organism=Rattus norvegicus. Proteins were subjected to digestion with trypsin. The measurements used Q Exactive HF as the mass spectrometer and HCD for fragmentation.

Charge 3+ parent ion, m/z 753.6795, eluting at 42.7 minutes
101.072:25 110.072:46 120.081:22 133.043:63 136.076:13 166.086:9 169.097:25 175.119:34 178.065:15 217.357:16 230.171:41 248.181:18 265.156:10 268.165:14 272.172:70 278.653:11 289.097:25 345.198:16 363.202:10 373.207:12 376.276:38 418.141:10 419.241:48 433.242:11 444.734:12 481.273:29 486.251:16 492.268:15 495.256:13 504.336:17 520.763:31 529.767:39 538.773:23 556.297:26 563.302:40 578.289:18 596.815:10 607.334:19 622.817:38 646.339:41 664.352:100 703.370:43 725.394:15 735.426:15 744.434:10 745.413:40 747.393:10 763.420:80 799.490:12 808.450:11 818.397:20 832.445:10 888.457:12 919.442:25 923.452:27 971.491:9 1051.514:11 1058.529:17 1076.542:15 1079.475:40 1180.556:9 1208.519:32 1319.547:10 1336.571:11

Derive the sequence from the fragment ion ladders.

The neutral mass of the precursor (m/z 753.6795, 3+) is 2258.017 Da.

y fragments, read from the C-terminus, starting with one water and one proton (19.018):
y1 175.119: +156.101 = R
y2 272.172: +97.053 = P
y3 419.241: +147.069 = F
y4 556.297: +137.056 = H
y5 703.370: +147.073 = F
y6 818.397: +115.027 = D
y7 919.442: +101.045 = T
y8 1079.475: +160.033 = C(+57.02)
y9 1208.519: +129.044 = E
y10 1336.571: +128.052 = Q
What is left from the last y ion to MH+: 922.45 = an unresolved gap

b series, reading in from the N-terminus, initial value a proton (1.007):
b1 345.198: +344.191 = D with the terminal +229.16
b2 492.268: +147.070 = F
b3 563.302: +71.034 = A
b4 664.352: +101.050 = T
b5 763.420: +99.068 = V
b6 923.452: +160.032 = C(+57.02)
b7 1051.514: +128.062 = Q
b8 1180.556: +129.042 = E

(+229.16)-DFATVC(+57.02)QEC(+57.02)TDFHFPR is the matched peptide, and its calculated mass is 2258.009 Da.

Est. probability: 99%
Interpreted peaks:
ion	m/z
b4	664.352
b5	763.420
y2	272.172
Imm-C(cam)	133.043
y3	419.241
Imm-H	110.072
y5	703.370
cleaved tag	230.171
b4-H2O	646.339
y8	1079.475
b5-H2O	745.413
b3	563.302
y1	175.119
y9	1208.519
b6	923.452
y4	556.297
Imm-Q	101.072
y7	919.442
int(C(+57.02)Q)	289.097
Imm-F	120.081
y6	818.397
b1	345.198
a5	735.426
b2	492.268
y10	1336.571
y4++	278.653
b7	1051.514
y10-NH3	1319.547
int(C(+57.02)QE)	418.141
b8	1180.556